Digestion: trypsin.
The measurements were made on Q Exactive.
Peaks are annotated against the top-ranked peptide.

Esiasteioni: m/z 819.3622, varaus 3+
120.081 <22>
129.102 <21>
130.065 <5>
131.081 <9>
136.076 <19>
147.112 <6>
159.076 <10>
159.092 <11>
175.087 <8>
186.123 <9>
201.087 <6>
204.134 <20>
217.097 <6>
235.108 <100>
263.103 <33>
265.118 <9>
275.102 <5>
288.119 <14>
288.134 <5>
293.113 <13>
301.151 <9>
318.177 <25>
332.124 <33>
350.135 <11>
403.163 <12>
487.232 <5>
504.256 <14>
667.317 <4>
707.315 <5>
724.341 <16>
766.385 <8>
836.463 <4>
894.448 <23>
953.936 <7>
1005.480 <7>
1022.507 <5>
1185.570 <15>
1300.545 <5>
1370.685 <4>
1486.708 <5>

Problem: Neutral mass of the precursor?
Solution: 2455.065 Da, found by subtracting 1.00728 from the m/z and multiplying the difference by 3.

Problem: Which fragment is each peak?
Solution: {"235.108": "a2", "332.124": "b3-H2O", "263.103": "b2", "318.177": "y3", "894.448": "y8", "120.081": "imm. F", "129.102": "y1-H2O", "204.134": "y2", "136.076": "imm. Y", "724.341": "y6", "1185.570": "y10", "288.119": "int SAE", "504.256": "y4", "293.113": "int EY", "403.163": "b4-H2O", "350.135": "b3", "159.092": "imm. W", "159.076": "int SA", "265.118": "int EY-CO", "131.081": "int SA-CO", "301.151": "y3-NH3", "186.123": "y2-H2O", "1005.480": "y9-NH3", "953.936": "y16²⁺", "201.087": "int AE", "147.112": "y1", "707.315": "y6-NH3", "275.102": "int EY-H2O", "1022.507": "y9", "487.232": "y4-NH3", "667.317": "y5", "1370.685": "y12"}

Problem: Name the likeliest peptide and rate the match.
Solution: DFSAEYEEDGKYQGLGYWNGK
Estimated probability: 0.99

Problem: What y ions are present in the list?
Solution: y1, y2, y3, y4, y5, y6, y8, y9, y10, y12 and y16.

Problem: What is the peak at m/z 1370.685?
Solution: The m/z 1370.685 peak is y12, meaning the last 12 residues (GKYQGLGYWNGK), charge 1+.

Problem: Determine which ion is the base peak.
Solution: m/z 235.108 is labelled a2, which refers to the first 2 residues (DF), charge 1+, minus CO.